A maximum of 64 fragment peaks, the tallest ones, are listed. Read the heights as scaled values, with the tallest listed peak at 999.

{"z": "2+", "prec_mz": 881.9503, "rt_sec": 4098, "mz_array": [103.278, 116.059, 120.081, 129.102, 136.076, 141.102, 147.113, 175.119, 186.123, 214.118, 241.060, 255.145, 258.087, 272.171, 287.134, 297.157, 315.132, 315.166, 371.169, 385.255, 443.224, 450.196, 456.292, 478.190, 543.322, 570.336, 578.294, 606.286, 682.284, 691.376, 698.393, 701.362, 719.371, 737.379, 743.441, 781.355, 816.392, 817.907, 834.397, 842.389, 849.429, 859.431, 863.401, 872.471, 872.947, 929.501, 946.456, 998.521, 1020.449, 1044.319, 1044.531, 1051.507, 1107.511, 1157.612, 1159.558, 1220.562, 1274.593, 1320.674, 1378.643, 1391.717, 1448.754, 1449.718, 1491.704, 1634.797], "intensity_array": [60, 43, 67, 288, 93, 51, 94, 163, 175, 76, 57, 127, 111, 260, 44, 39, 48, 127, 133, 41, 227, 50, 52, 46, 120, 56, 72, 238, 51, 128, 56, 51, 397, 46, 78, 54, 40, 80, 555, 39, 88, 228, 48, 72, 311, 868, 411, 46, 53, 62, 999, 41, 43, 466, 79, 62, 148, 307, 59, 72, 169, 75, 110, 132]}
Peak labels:
175.119  y1 +R
272.171  y2 +P
385.255  y3 +L
456.292  y4 +A
543.322  y5 +S
743.441  y7 +SI
929.501  y9 +GE
1044.531  y10 +N[+0.9840]
1157.612  y11 +L
1320.674  y12 +Y
1391.717  y13 +A
1634.797  y16 +GEG
817.907  y16(2+)
186.123  b2 +KG
315.166  b3 +E
443.224  b5 +GA
606.286  b6 +Y
719.371  b7 +L
834.397  b8 +N[+0.9840]
1378.643  b14
255.145  y2-17
297.157  b3-18
701.362  b7-18
816.392  b8-18
578.294  a6
691.376  a7
872.947  prec-18(2+)
136.076  Imm-Y
Likeliest peptide: KGEGAYLN[+0.9840]GESISALPR
How sure: 99%
Mods: deamidation on N8 | Elemental formula: C76H123N21O27 | Calculated monoisotopic mass: 1761.8897 Da | Error: -2.1 ppm | Intensity explained: 66% | Protein's organism: Marchantia polymorpha

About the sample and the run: The biological source of the sample is Marchantia polymorpha. Conditions of this sample: run type: fraction series; material: thallus with rhizoids; pooled conditions: Tak-1, Tak-2, Mpfer-1, Mpmri-1; extract: strong cation exchange fractionation; fraction: SCX fraction 7. Protease: trypsin. The instrument in this experiment was Q Exactive Plus; ions were fragmented by HCD.